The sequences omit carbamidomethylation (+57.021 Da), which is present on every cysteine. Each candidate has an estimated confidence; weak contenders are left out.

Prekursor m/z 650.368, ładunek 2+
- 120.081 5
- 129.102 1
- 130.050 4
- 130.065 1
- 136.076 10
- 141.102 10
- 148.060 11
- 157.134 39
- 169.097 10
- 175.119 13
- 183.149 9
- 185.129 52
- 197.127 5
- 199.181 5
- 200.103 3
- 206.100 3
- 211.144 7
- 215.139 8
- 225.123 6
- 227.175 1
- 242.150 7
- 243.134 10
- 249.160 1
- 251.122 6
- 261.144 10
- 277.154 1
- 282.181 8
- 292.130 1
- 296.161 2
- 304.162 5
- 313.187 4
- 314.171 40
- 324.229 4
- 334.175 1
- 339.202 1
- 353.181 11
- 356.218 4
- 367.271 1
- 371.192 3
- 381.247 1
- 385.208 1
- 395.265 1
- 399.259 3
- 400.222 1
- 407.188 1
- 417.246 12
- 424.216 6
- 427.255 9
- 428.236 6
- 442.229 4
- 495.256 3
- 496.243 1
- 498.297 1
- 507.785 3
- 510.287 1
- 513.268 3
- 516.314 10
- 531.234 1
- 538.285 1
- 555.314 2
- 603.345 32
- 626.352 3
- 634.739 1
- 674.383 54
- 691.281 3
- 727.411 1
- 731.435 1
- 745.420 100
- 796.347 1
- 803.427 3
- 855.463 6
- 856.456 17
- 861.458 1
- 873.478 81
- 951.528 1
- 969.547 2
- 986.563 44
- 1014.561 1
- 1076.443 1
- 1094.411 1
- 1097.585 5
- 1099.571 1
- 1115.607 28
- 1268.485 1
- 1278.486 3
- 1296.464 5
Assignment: ALELQAASVLER 99%
Calculated mass: 1298.7194 Da | Share of listed intensity explained: 79% | Bonds covered: 10 of 11 | Measured neutral mass: 1298.721 Da | Order not shown by the fragments: A1-L2
Peak labels:
y7	745.420
y8	873.478
y6	674.383
b2	185.129
y9	986.563
b3	314.171
a2	157.134
y5	603.345
y10	1115.607
y8-NH3	856.456
y1	175.119
y3	417.246
internal-ELQ-H2O	353.181
internal-LE	243.134
y4	516.314
b4	427.255
internal-LE-CO	215.139
internal-LQ	242.150
internal-LE-H2O	225.123
y8-H2O	855.463
y8-H2O^2	428.236
y10-H2O	1097.585
y2	304.162
internal-ELQA	442.229
internal-LEL	356.218
internal-LQA	313.187
internal-ELQ	371.192
b6	626.352
a4	399.259
internal-QA	200.103
b3-H2O	296.161
b5	555.314
y7-H2O	727.411
b5-NH3	538.285
y3-NH3	400.222

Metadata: Digestion enzyme: trypsin. Setup: Q Exactive, HCD.